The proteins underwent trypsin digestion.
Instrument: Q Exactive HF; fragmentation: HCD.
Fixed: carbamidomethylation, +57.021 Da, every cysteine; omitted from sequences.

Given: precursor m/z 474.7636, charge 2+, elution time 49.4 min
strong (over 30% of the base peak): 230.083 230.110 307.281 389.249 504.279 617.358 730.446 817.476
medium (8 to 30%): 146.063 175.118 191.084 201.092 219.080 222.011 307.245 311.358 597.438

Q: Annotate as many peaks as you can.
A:
- y1 +R, 175.118
- y3 +LT, 389.249
- y4 +D, 504.279
- y5 +L, 617.358
- y6 +I, 730.446
- y7 +S, 817.476
- b2 +MS, 219.080
- a2, 191.084

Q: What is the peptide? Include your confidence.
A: MSILDLTR
How sure: 99%

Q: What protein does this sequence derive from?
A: branched-chain-amino-acid transaminase (A0A0K8RJW5), residues 235 to 242 (other genes whose proteins hold it: 1).

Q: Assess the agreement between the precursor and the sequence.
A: The calculated m/z comes out at 474.7628, for an error of +1.7 ppm.